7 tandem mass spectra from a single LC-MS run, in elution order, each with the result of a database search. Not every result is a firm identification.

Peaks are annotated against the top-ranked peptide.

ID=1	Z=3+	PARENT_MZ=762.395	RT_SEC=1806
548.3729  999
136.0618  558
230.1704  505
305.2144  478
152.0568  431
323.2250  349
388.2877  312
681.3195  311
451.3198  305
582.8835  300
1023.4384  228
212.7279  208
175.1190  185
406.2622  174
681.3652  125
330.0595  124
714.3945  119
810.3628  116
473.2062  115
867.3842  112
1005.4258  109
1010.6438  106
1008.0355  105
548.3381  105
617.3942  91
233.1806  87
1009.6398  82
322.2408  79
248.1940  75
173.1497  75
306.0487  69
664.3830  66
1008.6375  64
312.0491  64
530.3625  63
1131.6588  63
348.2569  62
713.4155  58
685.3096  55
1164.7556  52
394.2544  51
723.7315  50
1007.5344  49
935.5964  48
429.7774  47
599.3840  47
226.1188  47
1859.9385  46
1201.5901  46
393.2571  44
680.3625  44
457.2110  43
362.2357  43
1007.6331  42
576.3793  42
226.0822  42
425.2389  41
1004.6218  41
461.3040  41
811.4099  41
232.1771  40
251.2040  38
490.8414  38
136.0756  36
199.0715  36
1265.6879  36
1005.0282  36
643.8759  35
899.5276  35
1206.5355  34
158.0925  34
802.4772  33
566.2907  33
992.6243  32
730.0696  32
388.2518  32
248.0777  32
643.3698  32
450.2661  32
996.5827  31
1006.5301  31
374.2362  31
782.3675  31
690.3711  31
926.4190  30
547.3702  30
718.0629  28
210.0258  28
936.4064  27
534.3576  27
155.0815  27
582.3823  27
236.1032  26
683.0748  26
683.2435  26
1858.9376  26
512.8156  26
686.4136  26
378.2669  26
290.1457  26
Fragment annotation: y(1) 451.3198, y(2) 548.3729, y(3) 2+ 490.8414, y(4) 2+ 534.3576, y(5) 1164.7556, y(5) 2+ 582.8835, b(1) 406.2622, b(2) 566.2907, b(3) 681.3195, b(4) 810.3628, b(5) 867.3842, y(2)-H2O 530.3625, y(6)-H3PO4 2+ 617.3942, b(6)-H2O 936.4064, b(7)-H3PO4 1023.4384, a(1) 378.2669, a(4) 782.3675, whole tag 305.2144
Potential peptides:
1. [+304.2071]-TC[+57.0215]DEGSS[+79.9663]PSK[+304.2071]PK[+304.2071] (confidence 95%)
Calculated monoisotopic mass: 2284.1592 Da; Bonds covered: 10 of 11; Protein: NK-tumor recognition protein (Nktr, P30415); Residues: 1054-1065; Species: Mus musculus

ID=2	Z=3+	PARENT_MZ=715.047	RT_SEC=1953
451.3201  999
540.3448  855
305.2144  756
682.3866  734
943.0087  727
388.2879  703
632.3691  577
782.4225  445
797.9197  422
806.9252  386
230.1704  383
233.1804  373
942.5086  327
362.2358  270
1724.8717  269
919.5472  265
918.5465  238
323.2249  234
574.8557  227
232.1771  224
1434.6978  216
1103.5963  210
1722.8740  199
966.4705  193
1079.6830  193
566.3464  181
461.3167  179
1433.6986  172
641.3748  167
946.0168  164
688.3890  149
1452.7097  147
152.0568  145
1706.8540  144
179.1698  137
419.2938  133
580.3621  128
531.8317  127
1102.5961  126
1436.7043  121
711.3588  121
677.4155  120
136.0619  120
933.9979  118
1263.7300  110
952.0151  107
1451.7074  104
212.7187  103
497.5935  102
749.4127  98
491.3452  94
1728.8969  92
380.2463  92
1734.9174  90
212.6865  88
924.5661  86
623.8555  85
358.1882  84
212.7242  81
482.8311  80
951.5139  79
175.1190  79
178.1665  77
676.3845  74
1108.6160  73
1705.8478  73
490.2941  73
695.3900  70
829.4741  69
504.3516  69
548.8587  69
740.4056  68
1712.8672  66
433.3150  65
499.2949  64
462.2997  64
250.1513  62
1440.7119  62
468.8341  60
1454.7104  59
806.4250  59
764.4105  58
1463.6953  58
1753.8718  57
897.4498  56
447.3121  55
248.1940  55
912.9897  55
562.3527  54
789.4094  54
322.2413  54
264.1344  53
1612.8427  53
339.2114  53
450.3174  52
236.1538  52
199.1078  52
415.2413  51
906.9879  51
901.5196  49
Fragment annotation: y(1) 451.3201, y(2) 566.3464, y(3) 695.3900, y(4) 782.4225, y(5) 897.4498, b(1) 461.3167, b(2) 2+ 447.3121, b(3) 2+ 482.8311, b(4) 1079.6830, b(4) 2+ 540.3448, y(4)-H2O 764.4105, y(6)-H3PO4 966.4705, b(4)-NH3 2+ 531.8317, b(5)-H3PO4 2+ 574.8557, b(6)-H3PO4 1263.7300, b(6)-H3PO4 2+ 632.3691, b(8)-H3PO4 2+ 740.4056, b(9)-H3PO4 2+ 797.9197, precursor-H3PO4 3+ 682.3866, whole tag 305.2144
Potential peptides:
1. [+304.2071]-RK[+304.2071]ADS[+79.9663]DSEDK[+304.2071] (confidence 99%)
Calculated monoisotopic mass: 2142.1140 Da; Bonds covered: 9 of 9; Protein: Chromobox protein homolog 1 (Cbx1, P83917); Residues: 85-94; Species: Mus musculus

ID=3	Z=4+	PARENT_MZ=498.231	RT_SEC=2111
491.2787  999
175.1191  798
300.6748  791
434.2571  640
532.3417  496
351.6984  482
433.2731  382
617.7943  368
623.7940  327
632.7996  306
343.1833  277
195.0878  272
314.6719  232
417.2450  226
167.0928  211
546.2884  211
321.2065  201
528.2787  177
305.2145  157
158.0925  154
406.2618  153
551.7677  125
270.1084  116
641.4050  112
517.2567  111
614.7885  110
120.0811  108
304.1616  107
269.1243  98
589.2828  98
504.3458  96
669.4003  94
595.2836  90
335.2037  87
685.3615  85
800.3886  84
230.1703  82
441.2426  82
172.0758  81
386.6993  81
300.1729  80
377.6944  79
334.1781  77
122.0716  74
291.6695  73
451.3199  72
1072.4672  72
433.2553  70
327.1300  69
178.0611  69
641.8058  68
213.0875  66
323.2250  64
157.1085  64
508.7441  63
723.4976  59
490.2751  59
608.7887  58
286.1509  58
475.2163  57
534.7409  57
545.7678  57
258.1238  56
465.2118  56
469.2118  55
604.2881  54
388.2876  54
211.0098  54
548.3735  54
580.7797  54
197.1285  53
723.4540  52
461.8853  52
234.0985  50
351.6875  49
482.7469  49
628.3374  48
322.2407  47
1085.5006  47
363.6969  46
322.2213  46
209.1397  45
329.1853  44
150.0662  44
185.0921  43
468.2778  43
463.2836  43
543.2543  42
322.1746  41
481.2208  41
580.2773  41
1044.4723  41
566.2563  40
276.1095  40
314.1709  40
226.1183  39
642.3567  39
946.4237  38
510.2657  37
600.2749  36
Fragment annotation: y(1) 175.1191, y(2) 304.1616, y(3) 417.2450, y(4) 546.2884, y(5) 2+ 351.6984, y(7) 2+ 482.7469, b(1) 434.2571, b(2) 491.2787, b(3) 628.3374, b(3) 2+ 314.6719, b(4) 685.3615, b(4) 2+ 343.1833, b(5) 2+ 386.6993, y(1)-H2O 157.1085, y(1)-NH3 158.0925, y(2)-H2O 286.1509, y(4)-H2O 528.2787, y(6)-NH3 800.3886, y(8)-H3PO4 2+ 517.2567, y(10)-H3PO4 2+ 604.2881, y(11)-H3PO4 2+ 632.7996, b(4)-H2O 2+ 334.1781, b(5)-H2O 2+ 377.6944, a(1) 406.2618, a(2) 463.2836, int. GH-CO 167.0928, int. GH 195.0878, Imm-F 120.0811, whole tag 305.2145
Potential peptides:
1. [+304.2071]-EGHGSSS[+79.9663]FDRELER (confidence 70%)
2. [+304.2071]-EGHGS[+79.9663]SSFDRELER (confidence 15%)
3. [+304.2071]-EGHGSS[+79.9663]SFDRELER (confidence 15%)
Protein: Pre-mRNA-splicing factor 38B (Prpf38b, Q80SY5); Residues: 285-298; Species: Mus musculus

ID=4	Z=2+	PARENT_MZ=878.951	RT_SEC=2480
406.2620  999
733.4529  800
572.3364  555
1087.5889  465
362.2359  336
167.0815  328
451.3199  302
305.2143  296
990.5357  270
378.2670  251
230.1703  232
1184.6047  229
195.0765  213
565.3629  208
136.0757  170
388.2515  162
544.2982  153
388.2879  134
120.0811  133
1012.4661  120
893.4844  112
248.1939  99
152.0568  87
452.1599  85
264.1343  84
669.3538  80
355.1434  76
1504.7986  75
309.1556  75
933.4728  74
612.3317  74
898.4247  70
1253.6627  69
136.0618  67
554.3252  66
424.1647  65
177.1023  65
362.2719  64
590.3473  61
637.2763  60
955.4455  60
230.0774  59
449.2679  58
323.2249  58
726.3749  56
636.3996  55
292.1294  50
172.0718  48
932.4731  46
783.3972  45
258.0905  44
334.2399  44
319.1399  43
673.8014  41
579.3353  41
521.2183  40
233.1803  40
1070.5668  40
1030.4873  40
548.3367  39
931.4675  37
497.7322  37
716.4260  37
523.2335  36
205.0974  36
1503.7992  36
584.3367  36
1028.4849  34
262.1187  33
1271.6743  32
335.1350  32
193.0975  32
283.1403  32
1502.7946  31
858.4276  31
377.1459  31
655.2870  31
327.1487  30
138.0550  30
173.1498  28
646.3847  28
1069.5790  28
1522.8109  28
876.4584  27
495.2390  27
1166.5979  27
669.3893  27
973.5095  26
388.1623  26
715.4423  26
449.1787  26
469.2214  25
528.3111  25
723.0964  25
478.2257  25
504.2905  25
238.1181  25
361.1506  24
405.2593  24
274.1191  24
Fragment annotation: y(1) 451.3199, y(2) 565.3629, y(3) 636.3996, y(4) 733.4529, y(5) 893.4844, y(6) 990.5357, y(7) 1087.5889, y(7) 2+ 544.2982, b(1) 406.2620, y(2)-NH3 548.3367, y(4)-H2O 715.4423, y(4)-NH3 716.4260, y(5)-NH3 876.4584, y(6)-NH3 973.5095, y(7)-NH3 1070.5668, y(9)-H3PO4 1253.6627, b(3)-H3PO4 572.3364, b(4)-H3PO4 669.3893, a(1) 378.2670, int. PC[+57.0215] 258.0905, int. PAN 283.1403, int. PPC[+57.0215] 355.1434, int. PPC[+57.0215]PA 523.2335, int. PPC[+57.0215]PAN 637.2763, whole tag 305.2143
Potential peptides:
1. [+304.2071]-TPS[+79.9663]PPC[+57.0215]PANK[+304.2071] (confidence 98%)
Calculated monoisotopic mass: 1755.8876 Da; Bonds covered: 8 of 9; Protein: Inner centromere protein (Incenp, Q9WU62); Residues: 452-461; Species: Mus musculus

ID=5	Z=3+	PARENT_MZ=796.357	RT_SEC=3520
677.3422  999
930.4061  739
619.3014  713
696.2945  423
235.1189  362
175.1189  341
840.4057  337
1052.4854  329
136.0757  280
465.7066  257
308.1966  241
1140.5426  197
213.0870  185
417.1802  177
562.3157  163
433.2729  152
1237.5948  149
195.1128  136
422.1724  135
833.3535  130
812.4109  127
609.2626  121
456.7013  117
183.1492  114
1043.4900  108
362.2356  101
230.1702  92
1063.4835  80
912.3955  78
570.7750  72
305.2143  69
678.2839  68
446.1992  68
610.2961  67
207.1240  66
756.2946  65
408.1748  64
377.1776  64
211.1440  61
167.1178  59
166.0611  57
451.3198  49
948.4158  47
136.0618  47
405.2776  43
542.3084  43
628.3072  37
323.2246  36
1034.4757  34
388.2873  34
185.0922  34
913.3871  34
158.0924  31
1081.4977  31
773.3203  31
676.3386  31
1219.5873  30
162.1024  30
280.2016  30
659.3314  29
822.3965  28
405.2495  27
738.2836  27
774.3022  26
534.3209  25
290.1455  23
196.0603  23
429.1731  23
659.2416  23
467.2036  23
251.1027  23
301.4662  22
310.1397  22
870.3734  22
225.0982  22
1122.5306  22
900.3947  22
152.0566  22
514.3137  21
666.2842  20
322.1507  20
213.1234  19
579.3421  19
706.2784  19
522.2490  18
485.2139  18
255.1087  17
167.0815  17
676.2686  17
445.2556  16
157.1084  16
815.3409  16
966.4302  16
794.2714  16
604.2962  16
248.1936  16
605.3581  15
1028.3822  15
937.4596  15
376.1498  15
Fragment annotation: y(1) 175.1189, y(2) 290.1455, y(3) 377.1776, y(6) 794.2714, y(8) 1028.3822, b(1) 362.2356, b(2) 433.2729, b(3) 562.3157, b(4) 677.3422, b(5) 840.4057, b(6) 937.4596, b(7) 1052.4854, y(1)-H2O 157.1084, y(1)-NH3 158.0924, y(4)-H3PO4 446.1992, y(5)-H3PO4 609.2626, y(6)-H3PO4 696.2945, y(7)-H3PO4 833.3535, y(7)-H3PO4 2+ 417.1802, y(8)-H3PO4 930.4061, y(8)-H3PO4 2+ 465.7066, y(9)-H3PO4 1043.4900, y(9)-H3PO4 2+ 522.2490, y(10)-H3PO4 1140.5426, y(10)-H3PO4 2+ 570.7750, y(11)-H3PO4 1237.5948, y(11)-H3PO4 2+ 619.3014, b(4)-H2O 659.3314, b(5)-H2O 822.3965, b(7)-H2O 1034.4757, a(2) 405.2776, a(3) 534.3209, a(5) 812.4109, int. PP-CO 167.1178, int. PL-CO 183.1492, int. PD-CO 185.0922, int. PP 195.1128, int. PH-CO 207.1240, int. PL 211.1440, int. PD 213.0870, int. HS 225.0982, int. PH 235.1189, int. SY 251.1027, int. PPL 308.1966, int. PDP 310.1397, int. PHS 322.1507, int. DYP 376.1498, int. PPLP 405.2495, int. PLPH 445.2556, int. PHSY 485.2139, int. PPLPH 542.3084, Imm-Y 136.0757, whole tag 305.2143
Potential peptides:
1. [+304.2071]-GAEDYPDPPLPHSYS[+79.9663]SDR (confidence 95%)
Calculated monoisotopic mass: 2386.0439 Da; Bonds covered: 12 of 17; Protein: Sorbin and SH3 domain-containing protein 2 (Sorbs2, Q3UTJ2); Residues: 1083-1100; Species: Mus musculus

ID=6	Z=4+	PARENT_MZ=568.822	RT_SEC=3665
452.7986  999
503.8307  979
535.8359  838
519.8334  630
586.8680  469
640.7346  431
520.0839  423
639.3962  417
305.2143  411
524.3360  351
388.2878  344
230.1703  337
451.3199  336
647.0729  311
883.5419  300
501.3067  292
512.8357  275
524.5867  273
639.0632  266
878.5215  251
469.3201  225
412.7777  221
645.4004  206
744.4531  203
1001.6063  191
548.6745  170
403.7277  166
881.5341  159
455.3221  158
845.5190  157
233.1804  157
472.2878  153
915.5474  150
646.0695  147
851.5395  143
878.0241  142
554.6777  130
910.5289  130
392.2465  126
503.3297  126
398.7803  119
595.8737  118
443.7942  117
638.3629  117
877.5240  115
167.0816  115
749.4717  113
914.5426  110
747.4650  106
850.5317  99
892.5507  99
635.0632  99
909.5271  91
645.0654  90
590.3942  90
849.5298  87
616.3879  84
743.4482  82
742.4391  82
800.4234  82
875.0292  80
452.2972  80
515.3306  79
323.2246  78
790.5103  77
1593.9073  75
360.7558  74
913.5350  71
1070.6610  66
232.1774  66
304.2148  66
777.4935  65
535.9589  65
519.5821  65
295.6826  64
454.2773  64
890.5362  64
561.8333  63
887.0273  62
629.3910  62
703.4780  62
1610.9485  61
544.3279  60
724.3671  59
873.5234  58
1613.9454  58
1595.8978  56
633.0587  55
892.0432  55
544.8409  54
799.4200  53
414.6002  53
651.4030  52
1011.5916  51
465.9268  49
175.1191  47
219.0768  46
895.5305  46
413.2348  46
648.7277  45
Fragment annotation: y(1) 451.3199, y(2) 2+ 304.2148, y(3) 2+ 360.7558, y(5) 2+ 452.7986, b(1) 392.2465, b(2) 2+ 412.7777, b(3) 2+ 469.3201, y(2)-NH3 590.3942, y(3)-NH3 703.4780, y(4)-NH3 790.5103, y(5)-H2O 2+ 443.7942, y(7)-H3PO4 1070.6610, y(7)-H3PO4 2+ 535.8359, b(4)-H3PO4 2+ 503.8307, b(7)-H2O 2+ 724.3671, precursor-H3PO4 4+ 544.3279, int. PSLR 454.2773, whole tag 305.2143
Potential peptides:
1. [+304.2071]-SK[+304.2071]LS[+79.9663]PS[+79.9663]PSLRK[+304.2071] (confidence 90%)
2. [+304.2071]-SK[+304.2071]LS[+79.9663]PSPS[+79.9663]LRK[+304.2071] (confidence 10%)
Calculated monoisotopic mass: 2271.2575 Da; Bonds covered: 7 of 10; Protein: Zinc finger CCCH domain-containing protein 13 (Zc3h13, E9Q784); Residues: 204-214; Species: Mus musculus

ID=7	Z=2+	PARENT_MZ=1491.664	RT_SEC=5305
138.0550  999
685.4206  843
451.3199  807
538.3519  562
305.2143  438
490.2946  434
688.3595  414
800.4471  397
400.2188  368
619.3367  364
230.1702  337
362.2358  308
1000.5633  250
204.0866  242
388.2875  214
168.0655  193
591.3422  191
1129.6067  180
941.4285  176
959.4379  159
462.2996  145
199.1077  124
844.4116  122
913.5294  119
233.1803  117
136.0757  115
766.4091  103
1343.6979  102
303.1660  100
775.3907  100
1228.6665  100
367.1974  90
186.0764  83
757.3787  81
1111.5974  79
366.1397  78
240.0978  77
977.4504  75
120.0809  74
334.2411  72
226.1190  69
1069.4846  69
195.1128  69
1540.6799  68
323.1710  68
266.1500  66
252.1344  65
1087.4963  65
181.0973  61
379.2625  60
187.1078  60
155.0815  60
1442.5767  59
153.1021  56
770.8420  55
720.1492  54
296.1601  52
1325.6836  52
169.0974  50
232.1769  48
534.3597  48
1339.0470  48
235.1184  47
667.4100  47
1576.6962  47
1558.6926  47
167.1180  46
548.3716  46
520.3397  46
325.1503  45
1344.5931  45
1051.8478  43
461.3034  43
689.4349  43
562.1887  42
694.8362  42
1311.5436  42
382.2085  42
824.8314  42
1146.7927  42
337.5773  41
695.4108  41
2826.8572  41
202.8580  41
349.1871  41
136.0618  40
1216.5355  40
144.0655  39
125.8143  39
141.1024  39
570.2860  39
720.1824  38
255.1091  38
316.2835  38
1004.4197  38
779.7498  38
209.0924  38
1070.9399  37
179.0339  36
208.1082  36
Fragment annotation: y(1) 451.3199, y(2) 538.3519, y(3) 685.4206, y(4) 800.4471, y(5) 913.5294, y(6) 1000.5633, y(7) 1129.6067, y(8) 1228.6665, y(9) 1343.6979, b(1) 362.2358, b(2) 490.2946, b(3) 619.3367, y(2)-H2O 520.3397, y(3)-H2O 667.4100, y(7)-H2O 1111.5974, y(9)-H2O 1325.6836, b(4)-H3PO4 688.3595, b(5)-H3PO4 775.3907, b(10)-H3PO4 1442.5767, a(1) 334.2411, a(2) 462.2996, a(3) 591.3422, Imm-F 120.0809, whole tag 305.2143
Potential peptides:
1. [+304.2071]-GQES[+79.9663]SS[+79.9663]DQEQVDVESIDFSK[+304.2071] (confidence 60%)
2. [+304.2071]-GQESS[+79.9663]S[+79.9663]DQEQVDVESIDFSK[+304.2071] (confidence 35%)
Protein: Chromosome alignment-maintaining phosphoprotein 1 (Champ1, Q8K327); Residues: 638-657; Species: Mus musculus

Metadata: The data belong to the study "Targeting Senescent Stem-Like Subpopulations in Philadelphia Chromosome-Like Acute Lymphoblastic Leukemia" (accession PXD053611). Source species: Mus musculus. Experimental condition: run type: fraction series; material: leukemia cells from xenograft; health: CRLF2-rearranged Ph-like B-cell acute lymphoblastic leukemia; treatment: ruxolitinib in vivo; extract: TiO2 phosphopeptide enrichment; mixed channels: ruxolitinib 0, 3, 7, 28, 56 days in two xenograft models; fraction: 15. The digest was prepared with trypsin. How were the spectra acquired? On Q Exactive HF, using HCD.